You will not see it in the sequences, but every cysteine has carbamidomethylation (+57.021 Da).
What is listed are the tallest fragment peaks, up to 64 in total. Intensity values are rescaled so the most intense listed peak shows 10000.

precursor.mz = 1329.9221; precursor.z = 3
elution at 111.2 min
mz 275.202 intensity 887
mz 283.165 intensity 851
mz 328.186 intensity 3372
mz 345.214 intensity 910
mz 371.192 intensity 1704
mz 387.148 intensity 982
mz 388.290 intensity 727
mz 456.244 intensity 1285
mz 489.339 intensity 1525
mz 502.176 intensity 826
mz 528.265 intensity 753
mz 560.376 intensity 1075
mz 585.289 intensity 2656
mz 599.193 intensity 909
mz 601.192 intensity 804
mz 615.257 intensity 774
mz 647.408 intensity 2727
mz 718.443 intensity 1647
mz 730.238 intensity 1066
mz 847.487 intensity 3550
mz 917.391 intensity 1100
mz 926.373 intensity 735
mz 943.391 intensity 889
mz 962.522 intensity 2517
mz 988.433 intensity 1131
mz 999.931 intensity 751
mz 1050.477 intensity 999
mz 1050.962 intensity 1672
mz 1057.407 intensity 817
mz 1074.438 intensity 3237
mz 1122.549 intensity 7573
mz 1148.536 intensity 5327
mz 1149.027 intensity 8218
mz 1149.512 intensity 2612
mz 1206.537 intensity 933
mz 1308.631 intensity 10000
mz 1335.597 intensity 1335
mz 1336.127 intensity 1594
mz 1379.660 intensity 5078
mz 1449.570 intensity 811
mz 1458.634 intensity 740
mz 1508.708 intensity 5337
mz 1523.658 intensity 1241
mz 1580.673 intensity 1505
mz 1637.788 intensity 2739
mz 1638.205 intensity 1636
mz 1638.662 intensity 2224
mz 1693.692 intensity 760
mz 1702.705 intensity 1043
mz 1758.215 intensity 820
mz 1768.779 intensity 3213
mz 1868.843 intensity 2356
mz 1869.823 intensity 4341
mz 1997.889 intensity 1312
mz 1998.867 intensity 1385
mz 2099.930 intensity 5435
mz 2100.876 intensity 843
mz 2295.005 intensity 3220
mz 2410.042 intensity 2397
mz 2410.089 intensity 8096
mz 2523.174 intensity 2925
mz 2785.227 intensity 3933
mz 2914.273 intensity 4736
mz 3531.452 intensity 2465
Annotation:
| m/z | ion |
|---|---|
| 328.186 | b3 |
| 371.192 | internal LQE |
| 387.148 | internal QEE |
| 388.290 | y3 |
| 456.244 | b4 |
| 489.339 | y4 |
| 502.176 | internal QEED |
| 528.265 | internal PVTET |
| 560.376 | y5 |
| 585.289 | b5 |
| 647.408 | y6 |
| 718.443 | y7 |
| 847.487 | y8 |
| 926.373 | b8-NH3 |
| 943.391 | b8 |
| 962.522 | y9 |
| 999.931 | y17++ |
| 1050.477 | y18++ |
| 1057.407 | b9-NH3 |
| 1074.438 | b9 |
| 1122.549 | y10 |
| 1148.536 | y20++ |
| 1308.631 | y11 |
| 1379.660 | y12 |
| 1508.708 | y13 |
| 1693.692 | y29-NH3++ |
| 1758.215 | y30-NH3++ |
| 1768.779 | y15 |
| 1869.823 | y16 |
| 1998.867 | y17 |
| 2099.930 | y18 |
| 2100.876 | b18-H2O |
| 2410.089 | y21 |
| 2523.174 | y22 |
| 2785.227 | y24 |
| 2914.273 | y25 |
Ranked matches:
1. DVLQEEDNMEDFLNPVTETMEEAWCDEASATLKK, 99%
Modified residues: only the fixed ones
Backbone bonds with an ion: 24 of 33
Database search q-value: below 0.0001
Source protein: glutamate--tRNA ligase (SMACR_05130, A0A8S8ZMM9)
Residues: 546-579
Species: Sordaria macrospora

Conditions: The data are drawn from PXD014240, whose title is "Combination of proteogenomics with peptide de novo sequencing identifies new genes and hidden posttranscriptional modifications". Sample organism: Sordaria macrospora. Sample conditions: strain: R19027 (wild type); genotype: wild type; genome: PRJNA391581; material: mycelium; time: 7 days; medium: BMM liquid medium; method: trypsin digestion, pH 8. Protease: trypsin.